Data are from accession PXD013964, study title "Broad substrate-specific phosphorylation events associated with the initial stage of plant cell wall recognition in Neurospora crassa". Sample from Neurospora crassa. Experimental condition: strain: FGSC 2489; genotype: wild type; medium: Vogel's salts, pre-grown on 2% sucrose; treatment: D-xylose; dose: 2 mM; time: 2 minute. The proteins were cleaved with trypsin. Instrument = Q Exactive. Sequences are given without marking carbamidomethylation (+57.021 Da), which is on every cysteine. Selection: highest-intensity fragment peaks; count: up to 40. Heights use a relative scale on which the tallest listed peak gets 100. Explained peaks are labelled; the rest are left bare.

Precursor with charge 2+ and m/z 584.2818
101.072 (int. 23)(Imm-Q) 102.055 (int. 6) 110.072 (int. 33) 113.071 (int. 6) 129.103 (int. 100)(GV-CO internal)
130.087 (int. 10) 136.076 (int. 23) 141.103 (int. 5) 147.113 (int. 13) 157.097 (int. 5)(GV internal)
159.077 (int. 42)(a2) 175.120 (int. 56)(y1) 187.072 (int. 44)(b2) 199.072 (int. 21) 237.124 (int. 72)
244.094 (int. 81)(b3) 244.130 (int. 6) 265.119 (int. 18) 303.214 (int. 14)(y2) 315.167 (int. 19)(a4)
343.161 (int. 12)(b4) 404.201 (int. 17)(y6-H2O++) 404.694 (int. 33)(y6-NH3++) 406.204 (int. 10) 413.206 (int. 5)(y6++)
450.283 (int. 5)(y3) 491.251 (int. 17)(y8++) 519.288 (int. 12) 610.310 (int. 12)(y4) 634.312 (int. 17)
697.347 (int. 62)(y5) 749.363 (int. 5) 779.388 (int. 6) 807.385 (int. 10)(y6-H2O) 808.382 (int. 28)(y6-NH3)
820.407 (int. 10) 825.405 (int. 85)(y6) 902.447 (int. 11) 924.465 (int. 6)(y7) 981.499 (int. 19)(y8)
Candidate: DAGVQSCFKR (confidence 99%)
Chemical formula: C48H78N16O16S
Monoisotopic mass: 1166.5502 Da
Error: -1.0 ppm
Matched intensity: 71%
Cleavages seen: 8 of 9
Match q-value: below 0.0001
From protein: Guanine nucleotide-binding protein alpha-1 subunit (gna-1, Q05425)
Organism: Neurospora crassa
Observed mass: 1166.549 Da
Order taken from the database: D1-A2